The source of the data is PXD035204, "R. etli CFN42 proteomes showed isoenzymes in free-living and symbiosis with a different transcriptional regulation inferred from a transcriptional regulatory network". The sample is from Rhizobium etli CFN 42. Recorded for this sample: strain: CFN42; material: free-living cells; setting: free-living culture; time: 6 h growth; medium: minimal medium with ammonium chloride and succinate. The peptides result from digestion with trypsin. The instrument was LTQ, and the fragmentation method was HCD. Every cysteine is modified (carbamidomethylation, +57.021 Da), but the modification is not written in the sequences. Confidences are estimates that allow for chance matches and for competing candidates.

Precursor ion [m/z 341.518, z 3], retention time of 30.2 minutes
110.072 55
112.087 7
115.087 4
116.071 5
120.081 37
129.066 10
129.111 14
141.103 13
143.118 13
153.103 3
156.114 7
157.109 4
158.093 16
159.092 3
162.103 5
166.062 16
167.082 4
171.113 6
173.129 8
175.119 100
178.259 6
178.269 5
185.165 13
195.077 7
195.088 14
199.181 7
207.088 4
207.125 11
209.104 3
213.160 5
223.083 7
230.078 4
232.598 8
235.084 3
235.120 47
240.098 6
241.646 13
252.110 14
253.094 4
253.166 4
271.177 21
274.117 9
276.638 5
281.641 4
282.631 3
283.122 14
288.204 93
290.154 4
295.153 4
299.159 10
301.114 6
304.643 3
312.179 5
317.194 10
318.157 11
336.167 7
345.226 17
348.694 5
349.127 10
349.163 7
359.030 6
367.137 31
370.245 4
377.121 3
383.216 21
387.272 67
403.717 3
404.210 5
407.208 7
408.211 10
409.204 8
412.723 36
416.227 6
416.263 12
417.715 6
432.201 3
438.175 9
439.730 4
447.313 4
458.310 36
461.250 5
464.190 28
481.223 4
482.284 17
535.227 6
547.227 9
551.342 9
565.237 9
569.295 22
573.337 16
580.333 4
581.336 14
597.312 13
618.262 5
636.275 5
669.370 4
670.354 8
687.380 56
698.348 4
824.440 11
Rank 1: TPHNDAVIR 99%
Formula: C43H71N15O14; Calculated mass: 1021.5305 Da; Cleavages seen: 8 of 8; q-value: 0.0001
Peaks accounted for:
m/z 110.072: imm(H)
m/z 112.087: imm(R-NH3)
m/z 157.109: y1-H2O
m/z 158.093: y1-NH3
m/z 171.113: a2
m/z 175.119: y1
m/z 185.165: int(VI-CO)
m/z 207.125: int(PH-CO)
m/z 213.160: int(VI)
m/z 230.078: int(ND)
m/z 235.120: int(PH)
m/z 252.110: int(HN)
m/z 271.177: y2-NH3
m/z 274.117: b5-H2O^2
m/z 283.122: b5^2
m/z 288.204: y2
m/z 301.114: int(NDA)
m/z 318.157: b3-H2O
m/z 336.167: b3
m/z 349.163: int(PHN)
m/z 367.137: int(HND)
m/z 370.245: y3-NH3
m/z 387.272: y3
m/z 403.717: y7-H2O^2
m/z 404.210: y7-NH3^2
m/z 412.723: y7^2
m/z 432.201: b4-H2O
m/z 438.175: int(HNDA)
m/z 458.310: y4
m/z 461.250: y8^2
m/z 464.190: int(PHND)
m/z 535.227: int(PHNDA)
m/z 547.227: b5-H2O
m/z 565.237: b5
m/z 573.337: y5
m/z 618.262: b6-H2O
m/z 636.275: b6
m/z 669.370: y6-H2O
m/z 670.354: y6-NH3
m/z 687.380: y6
m/z 824.440: y7